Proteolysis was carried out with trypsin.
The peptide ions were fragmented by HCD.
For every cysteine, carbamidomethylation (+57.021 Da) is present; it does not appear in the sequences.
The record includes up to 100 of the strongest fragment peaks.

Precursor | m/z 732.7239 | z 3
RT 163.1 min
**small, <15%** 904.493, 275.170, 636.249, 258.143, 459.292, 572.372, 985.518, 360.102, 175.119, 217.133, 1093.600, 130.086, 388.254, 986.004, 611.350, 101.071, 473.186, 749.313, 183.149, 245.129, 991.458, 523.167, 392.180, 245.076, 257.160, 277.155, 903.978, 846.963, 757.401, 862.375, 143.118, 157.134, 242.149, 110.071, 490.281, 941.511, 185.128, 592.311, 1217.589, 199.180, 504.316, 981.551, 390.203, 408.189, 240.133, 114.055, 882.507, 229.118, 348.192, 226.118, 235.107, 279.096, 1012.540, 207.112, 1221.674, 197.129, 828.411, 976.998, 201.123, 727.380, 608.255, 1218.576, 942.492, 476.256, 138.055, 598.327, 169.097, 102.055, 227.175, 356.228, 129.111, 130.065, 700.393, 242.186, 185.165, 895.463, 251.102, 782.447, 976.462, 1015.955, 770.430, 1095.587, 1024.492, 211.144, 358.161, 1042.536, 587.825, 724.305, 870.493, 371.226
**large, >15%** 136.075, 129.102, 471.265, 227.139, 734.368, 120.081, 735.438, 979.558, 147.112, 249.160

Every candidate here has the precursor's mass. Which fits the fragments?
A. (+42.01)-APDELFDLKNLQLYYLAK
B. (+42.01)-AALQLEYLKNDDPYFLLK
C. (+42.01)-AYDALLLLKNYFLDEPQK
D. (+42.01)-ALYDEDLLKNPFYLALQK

Candidate D. Matched b and y ions: 3 for A, 2 for B, 3 for C and 18 for D.

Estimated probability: 99%
Labelled peaks:
101.071,imm(Q)
102.055,imm(E)
114.055,b1
120.081,imm(F)
129.102,y1-H2O
130.086,y1-NH3
136.075,imm(Y)
147.112,y1
157.134,LA-CO internal
185.128,LA internal
199.180,LL-CO internal
201.123,DL-CO internal
217.133,PF-CO internal
227.139,b2
227.175,LL internal
229.118,DL internal
242.149,LQ internal
242.186,LK internal
245.076,DE internal
245.129,PF internal
249.160,LY-CO internal
251.102,YD-CO internal
257.160,y2-H2O
258.143,y2-NH3
275.170,y2
277.155,LY internal
279.096,YD internal
348.192,YLA internal
356.228,LKN internal
358.161,EDL internal
360.102,DED internal
371.226,y3-NH3
388.254,y3
390.203,b3
392.180,LYD internal
408.189,PFY internal
459.292,y4
473.186,DEDL internal
490.281,y8++
523.167,YDED internal
572.372,y5
592.311,PFYLA internal
611.350,y10++
735.438,y6
862.375,b7
882.507,y7
895.463,y15-NH3++
903.978,y15++
976.998,y16-NH3++
979.558,y8
985.518,y16++
1093.600,y9
1217.589,b10